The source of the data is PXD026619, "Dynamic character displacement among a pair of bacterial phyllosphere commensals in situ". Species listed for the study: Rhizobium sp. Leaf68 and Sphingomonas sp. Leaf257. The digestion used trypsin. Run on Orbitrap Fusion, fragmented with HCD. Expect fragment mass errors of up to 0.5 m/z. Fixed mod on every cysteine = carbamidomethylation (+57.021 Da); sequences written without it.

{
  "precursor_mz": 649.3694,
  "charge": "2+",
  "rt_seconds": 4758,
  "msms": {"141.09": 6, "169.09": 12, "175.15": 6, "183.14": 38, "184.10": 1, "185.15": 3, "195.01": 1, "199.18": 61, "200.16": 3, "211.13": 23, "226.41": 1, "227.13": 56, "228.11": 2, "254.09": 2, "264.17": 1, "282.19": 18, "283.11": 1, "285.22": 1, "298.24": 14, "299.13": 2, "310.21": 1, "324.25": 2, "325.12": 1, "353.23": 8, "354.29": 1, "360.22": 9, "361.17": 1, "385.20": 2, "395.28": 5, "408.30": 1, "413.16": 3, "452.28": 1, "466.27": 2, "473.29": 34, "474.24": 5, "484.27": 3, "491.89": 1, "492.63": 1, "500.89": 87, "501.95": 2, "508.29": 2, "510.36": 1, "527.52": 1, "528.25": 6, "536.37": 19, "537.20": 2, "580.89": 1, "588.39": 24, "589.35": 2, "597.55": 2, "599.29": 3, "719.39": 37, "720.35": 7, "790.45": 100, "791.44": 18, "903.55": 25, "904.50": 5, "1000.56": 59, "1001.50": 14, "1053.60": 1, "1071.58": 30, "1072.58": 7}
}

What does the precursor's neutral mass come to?
Applying (m/z − 1.00728) × 2 yields 1296.724 Da.

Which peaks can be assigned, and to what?
y1 = 175.15 | a2 = 199.18 | b2 = 227.13 | b3 = 298.24 | y3 = 360.22 | y3 iso1 = 361.17 | b4 = 395.28 | y4 = 473.29 | y4 iso1 = 474.24 | y9++ = 500.89 | b5 = 508.29 | y10++ = 536.37 | y5 = 588.39 | y5 iso1 = 589.35 | y6 = 719.39 | y6 iso1 = 720.35 | y7 = 790.45 | y7 iso1 = 791.44 | y8 = 903.55 | y8 iso1 = 904.50 | y9 = 1000.56 | y9 iso1 = 1001.50 | y10 = 1071.58 | y10 iso1 = 1072.58

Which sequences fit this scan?
1. LIAPIAMDIGQR: 0.99